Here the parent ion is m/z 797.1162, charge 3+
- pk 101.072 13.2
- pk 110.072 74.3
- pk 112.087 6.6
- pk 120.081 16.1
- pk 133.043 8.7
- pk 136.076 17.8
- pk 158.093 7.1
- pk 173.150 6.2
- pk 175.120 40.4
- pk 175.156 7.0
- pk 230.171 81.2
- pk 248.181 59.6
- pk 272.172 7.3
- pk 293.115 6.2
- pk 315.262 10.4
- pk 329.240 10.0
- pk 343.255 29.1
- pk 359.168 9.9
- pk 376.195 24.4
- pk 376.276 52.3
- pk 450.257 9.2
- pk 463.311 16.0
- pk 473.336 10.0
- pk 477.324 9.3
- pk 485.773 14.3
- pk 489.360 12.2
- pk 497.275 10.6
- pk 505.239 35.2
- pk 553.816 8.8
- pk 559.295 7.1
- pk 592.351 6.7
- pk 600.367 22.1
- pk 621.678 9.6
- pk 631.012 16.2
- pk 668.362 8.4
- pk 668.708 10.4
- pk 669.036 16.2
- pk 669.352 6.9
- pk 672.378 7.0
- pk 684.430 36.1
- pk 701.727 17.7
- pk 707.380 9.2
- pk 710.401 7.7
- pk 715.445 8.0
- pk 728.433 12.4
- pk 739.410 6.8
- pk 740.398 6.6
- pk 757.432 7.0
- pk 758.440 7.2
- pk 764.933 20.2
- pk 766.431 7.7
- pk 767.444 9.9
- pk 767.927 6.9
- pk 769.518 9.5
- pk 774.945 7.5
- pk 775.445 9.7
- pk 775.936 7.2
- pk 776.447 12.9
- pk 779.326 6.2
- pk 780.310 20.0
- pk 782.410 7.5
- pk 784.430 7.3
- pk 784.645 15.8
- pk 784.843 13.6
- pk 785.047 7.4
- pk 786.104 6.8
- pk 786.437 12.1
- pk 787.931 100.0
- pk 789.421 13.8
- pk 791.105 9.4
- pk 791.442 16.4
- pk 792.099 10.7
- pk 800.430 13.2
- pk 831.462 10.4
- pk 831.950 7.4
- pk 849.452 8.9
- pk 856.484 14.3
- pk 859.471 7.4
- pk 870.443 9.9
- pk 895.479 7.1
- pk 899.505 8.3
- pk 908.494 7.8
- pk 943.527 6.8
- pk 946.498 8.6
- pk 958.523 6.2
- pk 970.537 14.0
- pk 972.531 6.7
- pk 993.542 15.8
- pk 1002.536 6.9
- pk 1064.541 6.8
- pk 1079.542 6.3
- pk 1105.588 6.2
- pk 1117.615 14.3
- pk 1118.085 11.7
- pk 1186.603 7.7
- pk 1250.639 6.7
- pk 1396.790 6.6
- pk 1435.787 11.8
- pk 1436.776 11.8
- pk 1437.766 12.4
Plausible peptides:
* (tmt)-EEAIQVAIAELHQQHSK(tmt)	99%
Formula: C99[13C]8H175N27[15N]2O32
Monoisotopic mass: 2388.3167 Da
Mass error: +4.2 ppm
Matched intensity: 31%
Bond coverage: 12 of 16
Source protein: Golgin B1 (Golgb1, G3V6A8)
Measured neutral mass: 2388.327 Da
Order not fixed by the main ion series: E1-A3, I8-E10
Identified fragments:
mz,ion
101.07,imm. Q
110.07,imm. H
230.17,cleaved tag
376.28,y(1)
463.31,y(2)
497.28,y(6)^2
553.82,y(7)^2
559.30,b(3)
600.37,y(3)
672.38,b(4)
710.40,y(10)^2
728.43,y(4)
786.44,y(12)-18^2
791.11,prec-18^3
791.44,prec-17^3
800.43,b(5)
831.46,b(13)^2
856.48,y(5)
859.47,y(13)^2
895.48,b(14)^2
899.51,b(6)
970.54,b(7)
993.54,y(6)
1396.79,b(11)

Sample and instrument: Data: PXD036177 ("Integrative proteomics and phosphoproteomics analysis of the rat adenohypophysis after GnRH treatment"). The sample comes from Rattus norvegicus. The sample: material: adenohypophysis; multiplexed conditions: negative control and GnRH (gonadorelin) treated. The peptides result from digestion with trypsin. Mass spectrometer: Q Exactive HF. Fragmentation method: HCD.